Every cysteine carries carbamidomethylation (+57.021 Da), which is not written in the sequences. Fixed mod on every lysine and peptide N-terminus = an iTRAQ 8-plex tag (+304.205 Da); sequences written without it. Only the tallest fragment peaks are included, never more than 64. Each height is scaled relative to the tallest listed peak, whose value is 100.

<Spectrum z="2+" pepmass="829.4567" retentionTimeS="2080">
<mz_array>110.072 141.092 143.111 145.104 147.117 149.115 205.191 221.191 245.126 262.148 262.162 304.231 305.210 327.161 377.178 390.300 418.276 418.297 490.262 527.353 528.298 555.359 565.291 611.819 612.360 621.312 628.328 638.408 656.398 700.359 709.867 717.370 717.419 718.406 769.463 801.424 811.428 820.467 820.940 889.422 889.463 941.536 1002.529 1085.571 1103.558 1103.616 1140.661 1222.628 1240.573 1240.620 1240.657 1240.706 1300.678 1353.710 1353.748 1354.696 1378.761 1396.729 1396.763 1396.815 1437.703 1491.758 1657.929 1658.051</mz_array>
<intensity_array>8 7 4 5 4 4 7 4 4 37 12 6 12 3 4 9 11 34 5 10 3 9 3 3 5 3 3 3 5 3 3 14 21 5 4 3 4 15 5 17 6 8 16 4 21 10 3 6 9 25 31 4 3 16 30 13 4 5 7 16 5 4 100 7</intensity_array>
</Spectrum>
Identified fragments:
| m/z | ion |
|---|---|
| 110.072 | imm. H |
| 245.126 | y2-NH3 |
| 262.148 | y2 |
| 305.210 | intact tag |
| 377.178 | y3 |
| 390.300 | a1 |
| 418.297 | b1 |
| 490.262 | y4 |
| 527.353 | a2 |
| 528.298 | b7^2 |
| 555.359 | b2 |
| 611.819 | y11-H2O^2 |
| 656.398 | b3 |
| 700.359 | y6-NH3 |
| 820.467 | p-H2O^2 |
| 820.940 | p-NH3^2 |
| 889.422 | y8 |
| 941.536 | b6 |
| 1002.529 | y9 |
| 1085.571 | y10-H2O |
| 1103.558 | y10 |
| 1222.628 | y11-H2O |
| 1240.620 | y11 |
| 1378.761 | b10-H2O |
| 1396.763 | b10 |
Best match: LHTLGDNLLDSR
Estimated probability: 99%
PTMs: only the fixed ones; Formula: C64[13C]7H120N21[15N]O23; Calculated monoisotopic mass: 1656.9102 Da; Precursor error: -6.8 ppm; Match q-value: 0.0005; Source protein: Laminin subunit beta 1 (LAMB1, A0ABI7X5Y1); Observed mass: 1656.899 Da

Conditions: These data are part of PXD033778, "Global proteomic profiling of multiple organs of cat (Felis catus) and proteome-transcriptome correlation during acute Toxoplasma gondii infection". The sample was obtained from Felis catus. Cleaved with trypsin. Measured on TripleTOF 5600.